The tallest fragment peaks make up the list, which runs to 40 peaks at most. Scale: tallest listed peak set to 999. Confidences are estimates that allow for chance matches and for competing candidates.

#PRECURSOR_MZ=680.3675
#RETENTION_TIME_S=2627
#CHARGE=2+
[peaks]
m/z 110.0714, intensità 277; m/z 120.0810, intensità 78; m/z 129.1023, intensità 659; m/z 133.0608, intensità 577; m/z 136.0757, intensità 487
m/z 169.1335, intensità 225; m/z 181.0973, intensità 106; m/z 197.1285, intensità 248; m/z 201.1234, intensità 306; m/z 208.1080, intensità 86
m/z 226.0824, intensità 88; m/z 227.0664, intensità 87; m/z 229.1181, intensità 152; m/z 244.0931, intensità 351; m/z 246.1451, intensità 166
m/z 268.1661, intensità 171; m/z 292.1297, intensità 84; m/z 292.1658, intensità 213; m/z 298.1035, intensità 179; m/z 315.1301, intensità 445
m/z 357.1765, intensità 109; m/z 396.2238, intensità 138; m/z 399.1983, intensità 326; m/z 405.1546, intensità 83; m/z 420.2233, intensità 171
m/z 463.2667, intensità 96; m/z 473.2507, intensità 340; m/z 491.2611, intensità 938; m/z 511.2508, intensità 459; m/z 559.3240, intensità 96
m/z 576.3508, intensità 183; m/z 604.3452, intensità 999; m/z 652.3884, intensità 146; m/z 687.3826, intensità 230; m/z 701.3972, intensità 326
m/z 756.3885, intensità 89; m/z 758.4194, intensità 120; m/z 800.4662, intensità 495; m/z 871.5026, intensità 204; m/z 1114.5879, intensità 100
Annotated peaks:
133.0608,y1
246.1451,y2
756.3885,y7
292.1297,b3
420.2233,b4
491.2611,b5
604.3452,b6
701.3972,b7
800.4662,b8
871.5026,b9
1114.5879,b11
229.1181,y2-NH3
473.2507,b5-H2O
463.2667,a5
576.3508,a6
169.1335,PV-CO internal
197.1285,PV internal
244.0931,QD internal
268.1661,PVA internal
292.1658,YK internal
315.1301,AQD internal
357.1765,QDL internal
396.2238,PVAQ internal
511.2508,PVAQD internal
136.0757,Y immonium
Suggested sequence: GAYKAIPVAQDLN (99%)
Chemical formula: C61H98N16O19 | Calculated monoisotopic mass: 1358.7194 Da | Precursor mass error: +0.8 ppm | Share of listed intensity explained: 73% | Protein's organism: Homo sapiens | Neutral mass: 1358.720 Da | Order not fixed by the main ion series: G1-Y3, Q10-D11

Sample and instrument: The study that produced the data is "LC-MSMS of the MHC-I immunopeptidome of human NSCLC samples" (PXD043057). The sample derives from Homo sapiens. Frozen tumor tissue homogenized in CHAPS lysis buffer; MHC I complexes immunoprecipitated with W6/32 antibody beads, acid-eluted, peptides desalted on C18 stage tips; label-free nanoLC-MS/MS (C18, positive mode) on Q Exactive HF or Orbitrap Exploris 480. These peptides were analyzed without prior protease digestion.